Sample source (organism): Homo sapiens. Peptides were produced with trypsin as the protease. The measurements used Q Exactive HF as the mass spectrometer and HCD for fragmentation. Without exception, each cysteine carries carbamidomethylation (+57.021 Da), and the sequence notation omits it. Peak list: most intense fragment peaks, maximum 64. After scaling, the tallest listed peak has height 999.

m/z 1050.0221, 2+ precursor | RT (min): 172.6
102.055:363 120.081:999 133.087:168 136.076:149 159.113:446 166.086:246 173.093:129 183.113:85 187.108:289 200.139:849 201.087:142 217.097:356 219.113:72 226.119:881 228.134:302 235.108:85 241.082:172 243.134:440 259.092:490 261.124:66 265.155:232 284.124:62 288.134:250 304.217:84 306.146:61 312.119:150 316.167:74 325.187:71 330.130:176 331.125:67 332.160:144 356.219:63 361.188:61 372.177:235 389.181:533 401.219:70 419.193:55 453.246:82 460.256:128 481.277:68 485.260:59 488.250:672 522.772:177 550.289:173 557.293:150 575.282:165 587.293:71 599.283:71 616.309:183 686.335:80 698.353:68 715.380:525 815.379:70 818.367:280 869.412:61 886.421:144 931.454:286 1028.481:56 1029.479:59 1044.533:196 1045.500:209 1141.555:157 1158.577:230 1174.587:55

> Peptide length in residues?
It contains 18 residues.

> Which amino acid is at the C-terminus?
Residue: phenylalanine (F).

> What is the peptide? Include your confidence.
NLPQYVSNELLEEAFSVF (prob. 99%)

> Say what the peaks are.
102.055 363 imm(E)
120.081 999 imm(F)
133.087 168 ?
136.076 149 imm(Y)
159.113 446 ?
166.086 246 y1
173.093 129 ?
183.113 85 ?
187.108 289 ?
200.139 849 a2
201.087 142 ?
217.097 356 ?
219.113 72 ?
226.119 881 ?
228.134 302 b2
235.108 85 ?
241.082 172 ?
243.134 440 ?
259.092 490 ?
261.124 66 ?
265.155 232 y2
284.124 62 ?
288.134 250 internal AFS-H2O
304.217 84 ?
306.146 61 internal AFS
312.119 150 internal EEA-H2O
316.167 74 ?
325.187 71 b3
330.130 176 internal EEA
331.125 67 internal SNE
332.160 144 ?
356.219 63 internal ELL
361.188 61 ?
372.177 235 internal LEE
389.181 533 internal PQY
401.219 70 ?
419.193 55 ?
453.246 82 b4
460.256 128 ?
481.277 68 ?
485.260 59 internal ELLE
488.250 672 internal PQYV
522.772 177 ?
550.289 173 ?
557.293 150 ?
575.282 165 internal PQYVS
587.293 71 ?
599.283 71 b5-NH3
616.309 183 b5
686.335 80 ?
698.353 68 b6-NH3
715.380 525 b6
815.379 70 ?
818.367 280 ?
869.412 61 ?
886.421 144 ?
931.454 286 ?
1028.481 56 ?
1029.479 59 ?
1044.533 196 ?
1045.500 209 b9
1141.555 157 b10-NH3
1158.577 230 b10
1174.587 55 ?

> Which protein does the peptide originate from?
Non-POU domain-containing octamer-binding protein (NONO, Q15233), residues 154 to 171.